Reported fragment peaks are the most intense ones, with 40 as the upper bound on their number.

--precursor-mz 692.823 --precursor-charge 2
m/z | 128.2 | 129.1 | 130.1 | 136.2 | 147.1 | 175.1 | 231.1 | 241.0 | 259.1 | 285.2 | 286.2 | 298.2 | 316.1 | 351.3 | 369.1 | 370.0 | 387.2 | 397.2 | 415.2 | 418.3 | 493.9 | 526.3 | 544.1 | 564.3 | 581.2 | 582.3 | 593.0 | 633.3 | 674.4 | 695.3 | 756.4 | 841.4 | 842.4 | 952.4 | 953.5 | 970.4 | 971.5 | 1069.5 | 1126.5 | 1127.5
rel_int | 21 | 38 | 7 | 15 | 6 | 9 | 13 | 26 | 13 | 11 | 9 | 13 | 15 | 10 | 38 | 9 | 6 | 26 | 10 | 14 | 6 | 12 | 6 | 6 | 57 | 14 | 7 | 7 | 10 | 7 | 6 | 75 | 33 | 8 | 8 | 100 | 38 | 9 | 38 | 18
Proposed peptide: EEGVEFLYNER (prob. 0.99)
PTMs: none
Share of listed intensity explained: 73%
Bond coverage: 7 of 10
Order not shown by the fragments: F6-L7, N9-E10
Interpreted peaks: 136.2 imm. Y; 175.1 y(1); 231.1 a(2); 241.0 b(2)-H2O; 259.1 b(2); 298.2 b(3)-H2O; 316.1 b(3); 387.2 a(4); 397.2 b(4)-H2O; 415.2 b(4); 418.3 y(3); 526.3 b(5)-H2O or y(8)-H2O++; 544.1 b(5); 581.2 y(4); 582.3 y(4) M+1; 841.4 y(6); 842.4 y(6) M+1; 952.4 y(7)-H2O; 970.4 y(7); 971.5 y(7) M+1; 1069.5 y(8); 1126.5 y(9); 1127.5 y(9) M+1

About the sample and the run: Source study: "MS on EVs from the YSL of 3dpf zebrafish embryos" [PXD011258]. The sample comes from Danio rerio. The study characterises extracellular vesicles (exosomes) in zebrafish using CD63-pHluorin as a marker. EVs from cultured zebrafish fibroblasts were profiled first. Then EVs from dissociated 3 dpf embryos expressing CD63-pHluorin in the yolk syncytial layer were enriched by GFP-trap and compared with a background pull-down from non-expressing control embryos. Experimental condition: material: extracellular vesicles. Protease used: trypsin. The fragmentation method was HCD, and the measurements were made on LTQ Orbitrap. Fragment tolerance: 0.5 m/z.